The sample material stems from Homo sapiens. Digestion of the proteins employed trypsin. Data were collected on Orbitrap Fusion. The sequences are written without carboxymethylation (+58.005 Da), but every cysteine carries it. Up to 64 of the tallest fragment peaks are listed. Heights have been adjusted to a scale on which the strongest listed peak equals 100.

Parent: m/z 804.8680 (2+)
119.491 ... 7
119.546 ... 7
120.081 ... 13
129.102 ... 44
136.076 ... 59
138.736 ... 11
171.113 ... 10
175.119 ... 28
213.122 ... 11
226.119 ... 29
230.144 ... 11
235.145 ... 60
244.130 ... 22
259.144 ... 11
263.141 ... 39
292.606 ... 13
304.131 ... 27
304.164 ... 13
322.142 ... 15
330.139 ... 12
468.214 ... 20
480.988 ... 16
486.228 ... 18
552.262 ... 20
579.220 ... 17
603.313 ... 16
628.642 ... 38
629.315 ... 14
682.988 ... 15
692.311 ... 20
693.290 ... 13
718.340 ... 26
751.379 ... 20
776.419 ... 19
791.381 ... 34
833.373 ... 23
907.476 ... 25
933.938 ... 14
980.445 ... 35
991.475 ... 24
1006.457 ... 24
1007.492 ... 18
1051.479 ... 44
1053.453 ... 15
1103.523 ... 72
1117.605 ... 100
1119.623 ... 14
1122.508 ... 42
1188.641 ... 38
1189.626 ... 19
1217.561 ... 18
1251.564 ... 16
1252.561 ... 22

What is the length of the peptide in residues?
The peptide is 13 residues long.

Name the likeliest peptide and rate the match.
YVENPSQVLNCER
Match probability: 99%

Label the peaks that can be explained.
175.119 = y1, 304.164 = y2, 579.220 = y4, 692.311 = y5, 791.381 = y6, 1006.457 = y8, 1103.523 = y9, 552.262 = y9 2+, 1217.561 = y10, 263.141 = b2, 235.145 = a2, 136.076 = Imm-Y

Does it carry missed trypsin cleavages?
None were missed.

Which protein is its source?
Nuclear pore complex protein Nup155 (NUP155, O75694), residues 1334 to 1346.

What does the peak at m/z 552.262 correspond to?
m/z 552.262 is identified as y9 2+, representing the last 9 residues (PSQVLNCER), charge 2+.

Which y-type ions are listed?
y1, y2, y4, y5, y6, y8, y9 and y10.